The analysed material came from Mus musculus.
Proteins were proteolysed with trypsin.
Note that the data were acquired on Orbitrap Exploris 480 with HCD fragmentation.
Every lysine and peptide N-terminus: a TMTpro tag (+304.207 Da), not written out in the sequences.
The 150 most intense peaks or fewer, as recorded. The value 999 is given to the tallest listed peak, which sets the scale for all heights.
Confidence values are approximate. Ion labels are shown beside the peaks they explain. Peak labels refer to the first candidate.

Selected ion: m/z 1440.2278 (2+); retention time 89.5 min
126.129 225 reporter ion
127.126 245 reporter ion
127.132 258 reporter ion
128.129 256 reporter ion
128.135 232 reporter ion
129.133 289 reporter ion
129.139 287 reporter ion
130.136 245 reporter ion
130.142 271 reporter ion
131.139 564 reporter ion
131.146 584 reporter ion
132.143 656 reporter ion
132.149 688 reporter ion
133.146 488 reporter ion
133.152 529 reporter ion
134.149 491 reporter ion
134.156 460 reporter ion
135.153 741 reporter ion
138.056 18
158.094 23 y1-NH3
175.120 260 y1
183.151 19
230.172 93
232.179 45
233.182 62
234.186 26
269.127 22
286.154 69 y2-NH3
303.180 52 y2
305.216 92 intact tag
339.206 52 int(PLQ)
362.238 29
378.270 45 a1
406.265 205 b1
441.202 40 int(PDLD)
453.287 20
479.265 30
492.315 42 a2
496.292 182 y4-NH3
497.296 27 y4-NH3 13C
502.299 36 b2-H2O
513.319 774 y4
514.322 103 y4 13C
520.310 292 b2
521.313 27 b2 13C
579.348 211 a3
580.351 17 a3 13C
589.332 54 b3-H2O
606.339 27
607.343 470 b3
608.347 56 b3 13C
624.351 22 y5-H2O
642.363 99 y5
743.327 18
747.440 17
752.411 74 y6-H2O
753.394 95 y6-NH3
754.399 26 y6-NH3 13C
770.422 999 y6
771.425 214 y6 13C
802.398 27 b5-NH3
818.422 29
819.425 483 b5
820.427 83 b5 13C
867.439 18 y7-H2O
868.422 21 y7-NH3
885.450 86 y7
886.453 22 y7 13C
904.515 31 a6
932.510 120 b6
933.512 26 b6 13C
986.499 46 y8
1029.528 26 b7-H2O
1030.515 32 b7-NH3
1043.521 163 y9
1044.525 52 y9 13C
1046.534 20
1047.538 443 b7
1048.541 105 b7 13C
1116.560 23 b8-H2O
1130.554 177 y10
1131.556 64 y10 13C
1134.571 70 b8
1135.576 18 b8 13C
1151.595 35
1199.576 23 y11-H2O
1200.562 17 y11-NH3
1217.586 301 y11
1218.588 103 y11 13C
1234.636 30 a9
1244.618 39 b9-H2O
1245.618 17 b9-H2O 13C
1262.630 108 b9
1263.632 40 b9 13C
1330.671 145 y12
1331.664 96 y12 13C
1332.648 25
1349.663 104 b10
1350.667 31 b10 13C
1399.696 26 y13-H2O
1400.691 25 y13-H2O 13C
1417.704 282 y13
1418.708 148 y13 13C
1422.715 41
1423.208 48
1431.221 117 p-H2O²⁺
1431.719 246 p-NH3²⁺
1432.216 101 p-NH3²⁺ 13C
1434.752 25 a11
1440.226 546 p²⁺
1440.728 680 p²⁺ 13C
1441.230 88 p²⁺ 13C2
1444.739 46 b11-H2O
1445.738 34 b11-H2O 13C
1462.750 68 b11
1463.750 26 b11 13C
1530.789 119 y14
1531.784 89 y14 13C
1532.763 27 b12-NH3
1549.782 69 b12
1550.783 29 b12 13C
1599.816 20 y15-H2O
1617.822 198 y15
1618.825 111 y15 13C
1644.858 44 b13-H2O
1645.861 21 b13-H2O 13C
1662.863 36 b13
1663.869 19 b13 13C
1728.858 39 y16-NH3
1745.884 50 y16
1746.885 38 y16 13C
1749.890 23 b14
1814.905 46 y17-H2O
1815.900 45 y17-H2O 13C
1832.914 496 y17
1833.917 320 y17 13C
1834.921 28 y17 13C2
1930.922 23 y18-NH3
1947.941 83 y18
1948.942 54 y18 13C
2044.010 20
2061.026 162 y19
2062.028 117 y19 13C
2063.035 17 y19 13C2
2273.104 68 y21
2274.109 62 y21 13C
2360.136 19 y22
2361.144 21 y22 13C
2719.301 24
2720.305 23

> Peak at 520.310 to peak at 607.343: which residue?
The gap amounts to 87.033; the matching residue is serine (S) at residue mass 87.032.

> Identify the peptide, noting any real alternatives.
TNSPDLDSQSLSLSSGTDQEPLQR
Certainty: 0.99

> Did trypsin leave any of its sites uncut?
There are none.